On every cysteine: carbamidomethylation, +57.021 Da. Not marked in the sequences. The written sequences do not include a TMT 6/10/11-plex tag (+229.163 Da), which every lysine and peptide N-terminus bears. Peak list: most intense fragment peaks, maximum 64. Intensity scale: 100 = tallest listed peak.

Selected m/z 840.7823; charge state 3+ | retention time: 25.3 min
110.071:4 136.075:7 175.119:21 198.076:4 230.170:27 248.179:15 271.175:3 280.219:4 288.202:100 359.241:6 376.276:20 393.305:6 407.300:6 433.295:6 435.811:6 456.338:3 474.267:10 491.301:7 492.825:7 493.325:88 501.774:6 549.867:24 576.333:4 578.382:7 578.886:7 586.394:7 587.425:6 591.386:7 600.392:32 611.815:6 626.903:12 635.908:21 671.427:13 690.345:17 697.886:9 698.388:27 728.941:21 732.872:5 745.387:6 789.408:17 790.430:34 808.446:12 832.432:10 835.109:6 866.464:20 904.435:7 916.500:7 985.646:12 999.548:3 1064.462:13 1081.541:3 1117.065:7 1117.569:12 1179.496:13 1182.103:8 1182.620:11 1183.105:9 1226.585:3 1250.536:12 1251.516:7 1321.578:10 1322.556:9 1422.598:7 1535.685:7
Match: KLLGDLTAADCDVSEADIR
Confidence in the match: near certain, 99%
Also possible: n/a
Modified residues: only the fixed ones; Molecular formula: C101[13C]8H184N26[15N]2O37S; Precursor mass error: -2.2 ppm; Share of listed intensity explained: 66%; Backbone bonds with an ion: 15 of 18; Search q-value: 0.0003; Source protein: DUF1476 domain-containing protein (D0Y83_14435, A0A222ESQ8); Protein positions: 71-89
Ions assigned:
ion	m/z
y1	175.119
intact tag	230.170
y2-NH3	271.175
y2	288.202
b3^2	407.300
b4^2	435.811
y4	474.267
b5^2	493.325
b6^2	549.867
b1	587.425
b7-H2O^2	591.386
b7^2	600.392
b8-H2O^2	626.903
b8^2	635.908
b9^2	671.427
y6	690.345
b10^2	728.941
y7	789.408
precursor-NH3^3	835.109
b12^2	866.464
y8	904.435
b5	985.646
y9	1064.462
b17^2	1117.065
b17^2 M+1	1117.569
y10	1179.496
y11	1250.536
y12	1321.578
y13	1422.598
y14	1535.685

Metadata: Organism of origin: Qipengyuania flava. Recorded for this sample: strain: 21-3; genome: CP032228; material: cells; genotype: wild type; medium: 2216E marine broth in artificial seawater. Proteolysis was carried out with trypsin. Instrument and fragmentation method: Q Exactive Plus, HCD.